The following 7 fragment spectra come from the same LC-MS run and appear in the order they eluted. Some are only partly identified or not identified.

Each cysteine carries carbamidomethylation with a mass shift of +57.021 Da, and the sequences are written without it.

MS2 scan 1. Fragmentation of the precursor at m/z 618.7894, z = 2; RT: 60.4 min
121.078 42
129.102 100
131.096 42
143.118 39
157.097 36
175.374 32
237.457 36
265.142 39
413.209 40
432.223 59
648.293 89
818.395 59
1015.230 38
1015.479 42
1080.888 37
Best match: GVGGM[Oxidation]GLTDAGER selected as M+1
Probability: 90%
Not ruled out: nothing close
Monoisotopic mass: 1234.5612 Da
Intensity explained: 53%
Ions assigned: 129.10 -> a(2), 157.10 -> b(2), 432.22 -> y(4), 648.29 -> y(6), 818.40 -> y(8), 1015.48 -> y(11)-CH4SO

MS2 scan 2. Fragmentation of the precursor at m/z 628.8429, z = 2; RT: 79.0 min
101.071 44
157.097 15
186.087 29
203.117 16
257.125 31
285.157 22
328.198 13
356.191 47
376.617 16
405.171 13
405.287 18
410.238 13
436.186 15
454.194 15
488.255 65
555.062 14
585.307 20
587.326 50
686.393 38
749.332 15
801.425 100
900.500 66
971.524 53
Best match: VGQAVDVVGQAGR selected as M+1
Probability: 90%
Not ruled out: nothing close
Monoisotopic mass: 1254.6680 Da
Intensity explained: 79%
Ions assigned: 101.07 -> Imm-Q, 157.10 -> b(2), 186.09 -> internal-GQ, 257.13 -> internal-GQA, 285.16 -> b(3), 328.20 -> a(4), 356.19 -> b(4), 488.26 -> y(5), 587.33 -> y(6), 686.39 -> y(7), 801.43 -> y(8), 900.50 -> y(9), 971.52 -> y(10)

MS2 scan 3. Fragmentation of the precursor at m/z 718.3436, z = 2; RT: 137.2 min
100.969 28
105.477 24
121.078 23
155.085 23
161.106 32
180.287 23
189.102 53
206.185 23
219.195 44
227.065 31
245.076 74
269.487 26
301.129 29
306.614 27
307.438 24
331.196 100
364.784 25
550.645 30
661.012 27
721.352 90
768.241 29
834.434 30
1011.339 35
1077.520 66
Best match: EDIGGEIGAFDPSK selected as M+1
Probability: 90%
Not ruled out: nothing close
Monoisotopic mass: 1433.6674 Da
Intensity explained: 43%
Ions assigned: 227.07 -> b(2)-H2O, 245.08 -> b(2), 331.20 -> y(3), 721.35 -> y(7), 834.43 -> y(8), 1077.52 -> y(11)

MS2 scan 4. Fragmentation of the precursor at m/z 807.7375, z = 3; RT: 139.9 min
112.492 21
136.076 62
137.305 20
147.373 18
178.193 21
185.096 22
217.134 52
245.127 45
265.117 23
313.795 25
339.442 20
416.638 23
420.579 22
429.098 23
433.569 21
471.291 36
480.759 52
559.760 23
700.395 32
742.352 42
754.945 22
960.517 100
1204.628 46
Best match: SHPSYGIPSYGAPFPYQTPGAVK
Probability: 60%
Not ruled out: nothing close
Ions assigned: 136.08 -> Imm-Y, 217.13 -> internal-PF-CO, 245.13 -> internal-PF, 471.29 -> y(5), 480.76 -> y(9)²⁺, 700.40 -> y(7), 742.35 -> b(7), 960.52 -> y(9), 1204.63 -> y(11)

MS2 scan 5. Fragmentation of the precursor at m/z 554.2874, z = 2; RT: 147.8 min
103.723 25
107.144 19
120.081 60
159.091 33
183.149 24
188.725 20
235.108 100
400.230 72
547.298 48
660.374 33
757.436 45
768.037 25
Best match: DFSPLFPGAR selected as M+1
Probability: 90%
Not ruled out: nothing close
Monoisotopic mass: 1105.5556 Da
Intensity explained: 71%
Ions assigned: 120.08 -> Imm-F, 235.11 -> a(2), 400.23 -> y(4), 547.30 -> y(5), 660.37 -> y(6), 757.44 -> y(7)

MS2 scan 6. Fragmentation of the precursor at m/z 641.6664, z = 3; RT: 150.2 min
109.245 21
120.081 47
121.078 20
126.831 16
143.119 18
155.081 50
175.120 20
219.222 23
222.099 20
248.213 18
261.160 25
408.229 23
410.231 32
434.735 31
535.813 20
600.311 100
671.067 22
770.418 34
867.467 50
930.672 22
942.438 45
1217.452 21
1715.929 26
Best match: AGTHELFADLPGLPDNVR selected as M+1
Probability: 90%
Not ruled out: nothing close
Monoisotopic mass: 1920.9694 Da
Intensity explained: 53%
Ions assigned: 120.08 -> Imm-F, 155.08 -> internal-PG, 175.12 -> y(1), 261.16 -> internal-LF, 600.31 -> y(5), 770.42 -> y(7), 867.47 -> y(8), 942.44 -> b(9)

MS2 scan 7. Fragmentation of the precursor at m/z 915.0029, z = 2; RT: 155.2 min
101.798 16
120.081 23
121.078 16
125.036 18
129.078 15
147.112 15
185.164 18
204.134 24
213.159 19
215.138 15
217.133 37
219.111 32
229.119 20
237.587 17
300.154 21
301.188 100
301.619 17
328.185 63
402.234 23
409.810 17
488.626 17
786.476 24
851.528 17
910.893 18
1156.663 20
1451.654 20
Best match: LVDLACEQLTLVATPGK selected as M+1
Probability: 99%
Not ruled out: nothing close
Monoisotopic mass: 1826.9812 Da
Intensity explained: 56%
Ions assigned: 147.11 -> y(1), 185.16 -> a(2), 204.13 -> y(2), 213.16 -> b(2), 215.14 -> internal-LT, 229.12 -> internal-DL, 300.15 -> internal-DLA, 301.19 -> y(3), 328.19 -> b(3), 402.23 -> y(4), 786.48 -> y(8), 1156.66 -> y(11)

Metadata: The analysed material came from Physcomitrium patens. Sample details: material: protonema; treatment: low light; mixed genotypes: wild type background (plastid roGFP2 sensor line) and gr1 knockout. Protease for the digest: trypsin. MS/MS on Q Exactive, fragmentation by HCD.